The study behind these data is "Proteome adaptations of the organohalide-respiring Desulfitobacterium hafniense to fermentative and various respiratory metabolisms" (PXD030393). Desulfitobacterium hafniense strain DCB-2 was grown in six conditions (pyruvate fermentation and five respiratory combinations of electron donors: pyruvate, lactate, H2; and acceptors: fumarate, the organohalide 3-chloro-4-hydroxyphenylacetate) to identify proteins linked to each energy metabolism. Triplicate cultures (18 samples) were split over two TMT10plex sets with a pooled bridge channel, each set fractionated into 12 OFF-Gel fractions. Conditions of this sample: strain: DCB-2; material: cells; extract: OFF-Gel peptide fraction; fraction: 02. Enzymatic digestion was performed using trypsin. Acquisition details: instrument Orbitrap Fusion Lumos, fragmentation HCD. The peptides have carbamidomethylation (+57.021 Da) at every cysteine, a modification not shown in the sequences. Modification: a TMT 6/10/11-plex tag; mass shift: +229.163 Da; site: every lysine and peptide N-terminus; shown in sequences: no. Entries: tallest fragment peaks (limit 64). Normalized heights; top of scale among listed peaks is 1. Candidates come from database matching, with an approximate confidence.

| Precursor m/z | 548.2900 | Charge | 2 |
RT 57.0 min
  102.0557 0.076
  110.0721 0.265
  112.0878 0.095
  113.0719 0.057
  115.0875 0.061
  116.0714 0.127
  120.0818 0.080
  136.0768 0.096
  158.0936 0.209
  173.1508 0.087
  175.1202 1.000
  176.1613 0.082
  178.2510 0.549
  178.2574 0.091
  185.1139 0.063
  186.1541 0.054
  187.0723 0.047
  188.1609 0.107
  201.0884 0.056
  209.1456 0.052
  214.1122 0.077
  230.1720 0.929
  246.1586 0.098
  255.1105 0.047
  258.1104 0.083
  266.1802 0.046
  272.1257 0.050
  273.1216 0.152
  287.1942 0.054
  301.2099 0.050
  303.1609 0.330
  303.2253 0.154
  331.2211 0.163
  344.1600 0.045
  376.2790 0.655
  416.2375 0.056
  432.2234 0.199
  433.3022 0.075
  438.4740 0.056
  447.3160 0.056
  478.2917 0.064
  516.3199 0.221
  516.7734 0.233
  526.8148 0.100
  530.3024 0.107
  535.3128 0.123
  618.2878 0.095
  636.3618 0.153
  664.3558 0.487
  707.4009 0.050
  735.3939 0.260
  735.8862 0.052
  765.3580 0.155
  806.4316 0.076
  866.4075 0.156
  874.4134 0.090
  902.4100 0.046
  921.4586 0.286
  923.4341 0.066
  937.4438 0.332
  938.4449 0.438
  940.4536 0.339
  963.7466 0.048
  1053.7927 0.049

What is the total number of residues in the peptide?
The peptide has 8 residues.

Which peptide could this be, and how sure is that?
#1 TFGEAADR | confident, 99%

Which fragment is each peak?
mz,ion
175.1202,y1
432.2234,y4
618.2878,y6
765.3580,y7
331.2211,b1
478.2917,b2
535.3128,b3
664.3558,b4
735.3939,b5
806.4316,b6
921.4586,b7
158.0936,y1-NH3
273.1216,y2-NH3
344.1600,y3-NH3
303.2253,a1
636.3618,a4
707.4009,a5
258.1104,int GEA
272.1257,int EAA
102.0557,imm(E)
112.0878,imm(R-NH3)
120.0818,imm(F)
230.1720,cleaved tag